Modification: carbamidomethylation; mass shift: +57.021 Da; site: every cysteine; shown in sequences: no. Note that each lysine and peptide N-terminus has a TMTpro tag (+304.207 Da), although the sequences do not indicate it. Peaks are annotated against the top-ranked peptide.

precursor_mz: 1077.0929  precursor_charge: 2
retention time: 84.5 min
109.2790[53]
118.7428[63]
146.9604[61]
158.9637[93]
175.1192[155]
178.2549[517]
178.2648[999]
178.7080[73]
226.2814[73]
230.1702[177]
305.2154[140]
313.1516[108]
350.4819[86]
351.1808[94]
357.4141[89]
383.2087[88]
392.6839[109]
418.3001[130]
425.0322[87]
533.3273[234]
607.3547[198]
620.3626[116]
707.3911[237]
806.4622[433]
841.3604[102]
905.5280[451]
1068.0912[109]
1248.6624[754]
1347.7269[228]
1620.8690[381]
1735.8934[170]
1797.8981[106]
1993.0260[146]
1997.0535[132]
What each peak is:
* 1248.6624 = y11
* 905.5280 = b6
* 806.4622 = b5
* 1620.8690 = y15
* 707.3911 = b4
* 533.3273 = b2
* 1347.7269 = y12
* 607.3547 = y5
* 1735.8934 = y16
* 175.1192 = y1
* 305.2154 = whole tag
* 418.3001 = b1
* 620.3626 = b3
* 1068.0912 = precursor-H2O^2
* 313.1516 = int. PNT
Best candidate: LDSSVVPNTVTEFAITR
Posterior probability: 99%
Other possibilities: none found
Formula: C89[13C]7H158N22[15N]2O31; Precursor error: +0.6 ppm; Share of listed intensity explained: 55%; Backbone bonds with an ion: 8 of 16; Organism: Mus musculus; Residues whose order the peaks leave open: P7-E12, F13-T16

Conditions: Derived from Mus musculus. Conditions of this sample: material: heart. Protease used: trypsin. Instrument: Orbitrap Fusion Lumos (fragmentation by HCD).